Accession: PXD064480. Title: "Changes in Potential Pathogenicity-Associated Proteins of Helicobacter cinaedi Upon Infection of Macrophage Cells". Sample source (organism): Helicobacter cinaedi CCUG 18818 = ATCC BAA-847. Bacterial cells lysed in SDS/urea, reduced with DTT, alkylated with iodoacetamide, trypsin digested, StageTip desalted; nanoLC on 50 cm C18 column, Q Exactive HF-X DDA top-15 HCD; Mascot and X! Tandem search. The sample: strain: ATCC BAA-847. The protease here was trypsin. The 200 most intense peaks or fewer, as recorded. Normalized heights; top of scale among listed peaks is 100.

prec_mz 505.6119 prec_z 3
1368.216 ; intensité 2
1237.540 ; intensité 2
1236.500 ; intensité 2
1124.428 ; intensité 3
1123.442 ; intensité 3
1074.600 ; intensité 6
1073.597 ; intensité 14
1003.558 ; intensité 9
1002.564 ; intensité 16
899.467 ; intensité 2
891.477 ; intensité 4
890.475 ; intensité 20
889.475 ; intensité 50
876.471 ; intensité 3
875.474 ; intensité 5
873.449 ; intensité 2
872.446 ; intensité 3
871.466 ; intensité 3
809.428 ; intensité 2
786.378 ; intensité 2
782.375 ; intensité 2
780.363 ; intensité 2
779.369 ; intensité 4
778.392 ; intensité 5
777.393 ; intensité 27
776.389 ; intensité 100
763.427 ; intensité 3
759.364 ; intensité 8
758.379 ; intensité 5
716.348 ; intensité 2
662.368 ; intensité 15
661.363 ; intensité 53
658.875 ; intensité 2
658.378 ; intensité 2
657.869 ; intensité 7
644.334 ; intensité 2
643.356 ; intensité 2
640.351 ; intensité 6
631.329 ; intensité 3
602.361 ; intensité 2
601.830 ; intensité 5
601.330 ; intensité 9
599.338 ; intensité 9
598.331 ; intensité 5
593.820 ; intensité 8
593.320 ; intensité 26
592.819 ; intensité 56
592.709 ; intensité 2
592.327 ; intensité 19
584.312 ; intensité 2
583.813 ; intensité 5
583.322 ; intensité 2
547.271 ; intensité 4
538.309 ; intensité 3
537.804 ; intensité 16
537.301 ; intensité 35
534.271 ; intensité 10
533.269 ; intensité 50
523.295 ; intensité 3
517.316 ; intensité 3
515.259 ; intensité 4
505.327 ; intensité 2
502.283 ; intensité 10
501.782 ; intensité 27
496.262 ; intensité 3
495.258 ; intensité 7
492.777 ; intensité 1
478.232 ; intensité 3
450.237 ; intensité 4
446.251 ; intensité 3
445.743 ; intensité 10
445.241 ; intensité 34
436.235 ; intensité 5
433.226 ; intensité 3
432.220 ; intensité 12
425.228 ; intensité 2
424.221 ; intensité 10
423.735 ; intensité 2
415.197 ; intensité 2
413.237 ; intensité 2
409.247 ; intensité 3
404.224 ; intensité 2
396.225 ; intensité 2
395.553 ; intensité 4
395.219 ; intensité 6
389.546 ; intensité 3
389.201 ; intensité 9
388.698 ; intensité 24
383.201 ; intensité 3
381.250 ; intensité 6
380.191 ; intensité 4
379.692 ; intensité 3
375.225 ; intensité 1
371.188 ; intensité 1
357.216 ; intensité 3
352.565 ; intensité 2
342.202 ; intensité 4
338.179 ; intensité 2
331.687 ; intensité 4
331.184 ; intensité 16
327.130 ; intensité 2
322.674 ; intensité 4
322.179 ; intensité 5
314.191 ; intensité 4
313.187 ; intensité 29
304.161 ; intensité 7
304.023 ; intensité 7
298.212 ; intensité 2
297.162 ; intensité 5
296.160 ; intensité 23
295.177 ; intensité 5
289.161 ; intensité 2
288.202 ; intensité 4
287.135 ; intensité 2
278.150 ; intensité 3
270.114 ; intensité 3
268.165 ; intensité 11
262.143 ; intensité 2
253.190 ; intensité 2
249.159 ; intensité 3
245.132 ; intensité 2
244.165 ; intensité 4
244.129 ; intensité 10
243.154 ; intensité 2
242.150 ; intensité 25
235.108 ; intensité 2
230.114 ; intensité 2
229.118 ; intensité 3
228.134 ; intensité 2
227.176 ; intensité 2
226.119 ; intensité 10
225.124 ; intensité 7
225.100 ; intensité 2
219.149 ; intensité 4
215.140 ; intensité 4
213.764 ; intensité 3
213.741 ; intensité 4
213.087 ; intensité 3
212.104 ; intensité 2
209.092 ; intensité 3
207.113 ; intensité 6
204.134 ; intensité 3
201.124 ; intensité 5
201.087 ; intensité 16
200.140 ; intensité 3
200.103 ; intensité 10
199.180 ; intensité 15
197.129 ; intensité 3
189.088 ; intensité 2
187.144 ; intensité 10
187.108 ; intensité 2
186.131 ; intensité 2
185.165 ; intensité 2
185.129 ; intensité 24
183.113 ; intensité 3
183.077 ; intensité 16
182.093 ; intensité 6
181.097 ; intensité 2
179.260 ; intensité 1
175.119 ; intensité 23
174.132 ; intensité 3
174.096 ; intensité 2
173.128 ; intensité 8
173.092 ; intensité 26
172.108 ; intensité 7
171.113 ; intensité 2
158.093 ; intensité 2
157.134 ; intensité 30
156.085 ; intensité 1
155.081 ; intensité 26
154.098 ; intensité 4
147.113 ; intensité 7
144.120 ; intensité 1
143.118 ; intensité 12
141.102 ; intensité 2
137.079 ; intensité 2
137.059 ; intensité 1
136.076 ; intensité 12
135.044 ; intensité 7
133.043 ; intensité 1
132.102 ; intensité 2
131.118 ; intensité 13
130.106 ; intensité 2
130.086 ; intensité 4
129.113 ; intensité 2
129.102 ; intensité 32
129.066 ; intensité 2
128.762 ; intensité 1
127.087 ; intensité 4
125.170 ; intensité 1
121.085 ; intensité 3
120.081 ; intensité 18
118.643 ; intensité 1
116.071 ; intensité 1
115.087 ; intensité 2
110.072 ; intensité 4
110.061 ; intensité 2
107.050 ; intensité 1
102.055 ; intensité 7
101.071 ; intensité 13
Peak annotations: 175.119 (y1) | 304.161 (y2) | 432.220 (y3) | 533.269 (y4) | 661.363 (y5) | 331.184 (y5(2+)) | 776.389 (y6) | 388.698 (y6(2+)) | 889.475 (y7) | 445.241 (y7(2+)) | 1002.564 (y8) | 501.782 (y8(2+)) | 1073.597 (y9) | 537.301 (y9(2+)) | 601.330 (y10(2+)) | 657.869 (y11(2+)) | 201.087 (b2) | 158.093 (y1-NH3) | 287.135 (y2-NH3) | 415.197 (y3-NH3) | 515.259 (y4-H2O) | 643.356 (y5-H2O) | 644.334 (y5-NH3) | 322.179 (y5-H2O(2+)) | 322.674 (y5-NH3(2+)) | 758.379 (y6-H2O) | 759.364 (y6-NH3) | 379.692 (y6-H2O(2+)) | 871.466 (y7-H2O) | 872.446 (y7-NH3) | 436.235 (y7-H2O(2+)) | 492.777 (y8-H2O(2+)) | 592.327 (y10-H2O(2+)) | 592.819 (y10-NH3(2+)) | 183.077 (b2-H2O) | 296.160 (b3-H2O) | 424.221 (b4-H2O) | 495.258 (b5-H2O) | 102.055 (a1) | 173.092 (a2) | 157.134 (int(AL-CO)) | 172.108 (int(QA-CO)) | 185.129 (int(AL)) | 199.180 (int(LI-CO)) | 200.103 (int(QA)) | 201.124 (int(ID-CO)) | 212.104 (int(TQ-H2O)) | 227.176 (int(LI)) | 229.118 (int(ID)) | 230.114 (int(TQ)) | 242.150 (int(LQ)) | 244.129 (int(DK)) | 298.212 (int(ALI)) | 313.187 (int(ALQ)) | 342.202 (int(LID)) | 357.216 (int(IDK)) | 413.237 (int(ALID)) | 101.071 (imm Q) | 129.113 (imm R) | 174.096 (a2 isotope) | 186.131 (int(AL) isotope) | 243.154 (int(LQ) isotope) | 245.132 (int(DK) isotope) | 297.162 (b3-H2O isotope) | 314.191 (int(ALQ) isotope) | 331.687 (y5(2+) isotope) | 389.201 (y6(2+) isotope) | 425.228 (b4-H2O isotope) | 433.226 (y3 isotope) | 445.743 (y7(2+) isotope) | 496.262 (b5-H2O isotope) | 502.283 (y8(2+) isotope) | 534.271 (y4 isotope) | 537.804 (y9(2+) isotope) | 538.309 (y9(2+) 2nd isotope) | 593.320 (y10-NH3(2+) isotope) | 593.820 (y10-NH3(2+) 2nd isotope) | 601.830 (y10(2+) isotope) | 662.368 (y5 isotope) | 777.393 (y6 isotope) | 778.392 (y6 2nd isotope) | 873.449 (y7-NH3 isotope) | 890.475 (y7 isotope) | 891.477 (y7 2nd isotope) | 1074.600 (y9 isotope)
Call: EALQALIDKTQER
ID confidence: almost certain, 99%
Modifications: none
Formula: C64H111N19O23
Error: +2.5 ppm
Bonds covered: 11 of 12
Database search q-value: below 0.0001
Species: Helicobacter cinaedi
Neutral mass: 1513.814 Da
Stretches of unproven order: E1-A2